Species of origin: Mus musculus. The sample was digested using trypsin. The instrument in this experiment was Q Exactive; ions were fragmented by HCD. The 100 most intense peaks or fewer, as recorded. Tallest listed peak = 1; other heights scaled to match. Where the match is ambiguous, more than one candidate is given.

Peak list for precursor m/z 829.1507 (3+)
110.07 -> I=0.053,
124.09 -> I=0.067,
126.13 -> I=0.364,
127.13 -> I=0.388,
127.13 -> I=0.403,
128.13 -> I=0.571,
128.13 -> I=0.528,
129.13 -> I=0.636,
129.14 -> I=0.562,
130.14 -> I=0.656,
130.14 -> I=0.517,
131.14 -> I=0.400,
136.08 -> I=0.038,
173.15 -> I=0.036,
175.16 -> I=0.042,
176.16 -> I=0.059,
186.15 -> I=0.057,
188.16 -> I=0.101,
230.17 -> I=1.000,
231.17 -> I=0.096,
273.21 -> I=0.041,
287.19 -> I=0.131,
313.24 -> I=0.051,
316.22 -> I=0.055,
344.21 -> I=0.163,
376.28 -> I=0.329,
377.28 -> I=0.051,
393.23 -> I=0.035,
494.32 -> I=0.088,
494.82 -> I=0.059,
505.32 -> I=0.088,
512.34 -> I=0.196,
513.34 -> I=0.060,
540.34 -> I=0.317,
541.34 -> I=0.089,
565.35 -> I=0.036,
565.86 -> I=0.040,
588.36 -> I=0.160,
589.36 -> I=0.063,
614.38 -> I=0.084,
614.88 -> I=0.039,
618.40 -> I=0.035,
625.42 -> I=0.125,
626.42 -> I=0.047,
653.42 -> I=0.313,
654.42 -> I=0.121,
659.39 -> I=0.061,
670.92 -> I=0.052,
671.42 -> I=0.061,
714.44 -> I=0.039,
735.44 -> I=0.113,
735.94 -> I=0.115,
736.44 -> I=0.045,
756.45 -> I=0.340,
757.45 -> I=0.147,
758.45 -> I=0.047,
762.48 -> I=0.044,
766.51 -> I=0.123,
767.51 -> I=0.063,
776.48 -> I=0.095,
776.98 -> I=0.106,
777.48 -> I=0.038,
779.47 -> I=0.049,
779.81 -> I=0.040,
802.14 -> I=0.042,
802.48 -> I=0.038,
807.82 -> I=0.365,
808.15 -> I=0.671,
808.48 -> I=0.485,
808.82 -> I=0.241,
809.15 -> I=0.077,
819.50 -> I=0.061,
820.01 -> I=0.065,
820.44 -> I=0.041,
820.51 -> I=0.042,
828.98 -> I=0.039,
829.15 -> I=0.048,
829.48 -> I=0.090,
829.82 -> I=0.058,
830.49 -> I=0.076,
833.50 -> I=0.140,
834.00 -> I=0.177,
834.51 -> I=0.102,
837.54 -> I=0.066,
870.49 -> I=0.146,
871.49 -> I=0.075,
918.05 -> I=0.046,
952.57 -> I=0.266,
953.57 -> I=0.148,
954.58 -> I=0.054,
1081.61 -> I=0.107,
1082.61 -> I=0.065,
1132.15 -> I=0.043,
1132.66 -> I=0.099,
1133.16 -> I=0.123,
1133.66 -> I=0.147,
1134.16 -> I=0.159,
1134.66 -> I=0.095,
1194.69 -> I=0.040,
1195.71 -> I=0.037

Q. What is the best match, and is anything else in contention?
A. (+229.16)-GGPVILADEIK(+229.16)NPAM(+15.99)EK(+229.16), high

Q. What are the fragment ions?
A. cleaved tag 230.17 | p-CH4SO+++ isotope 808.15 | reporter 130.14 | reporter 129.13 | reporter 128.13 | reporter 129.14 | reporter 128.13 | reporter 130.14 | p-CH4SO+++ 2nd isotope 808.48 | reporter 127.13 | reporter 131.14 | reporter 127.13 | p-CH4SO+++ 807.82 | reporter 126.13 | y5-CH4SO+ 756.45 | y1+ 376.28 | b4+ 540.34 | b5+ 653.42 | b8+ 952.57 | p-CH4SO+++ 3rd isotope 808.82 | a4+ 512.34 | b12++ isotope 834.00 | b2+ 344.21 | y3-CH4SO+ 588.36 | b8+ isotope 953.57 | y5-CH4SO+ isotope 757.45 | y6-CH4SO+ 870.49 | b12++ 833.50 | b1+ 287.19 | a5+ 625.42 | b6+ 766.51 | b5+ isotope 654.42 | b9+ 1081.61 | b11++ isotope 776.98 | b12++ 2nd isotope 834.51 | cleaved tag isotope 231.17 | b11++ 776.48 | p+++ isotope 829.48 | b4+ isotope 541.34 | y2+ 505.32 | y6-CH4SO+ isotope 871.49 | b7+ 837.54 | b9+ isotope 1082.61 | y3-CH4SO+ isotope 589.36 | b6+ isotope 767.51 | y4-CH4SO+ 659.39 | a4+ isotope 513.34 | p+++ 2nd isotope 829.82 | a2+ 316.22 | b8+ 2nd isotope 954.58 | y1+ isotope 377.28 | p+++ 829.15 | a5+ isotope 626.42 | y5-CH4SO+ 2nd isotope 758.45 | y5+ 820.44 | b10+ 1194.69 | int(EIK(+229.16)N) 714.44 | b11++ 2nd isotope 777.48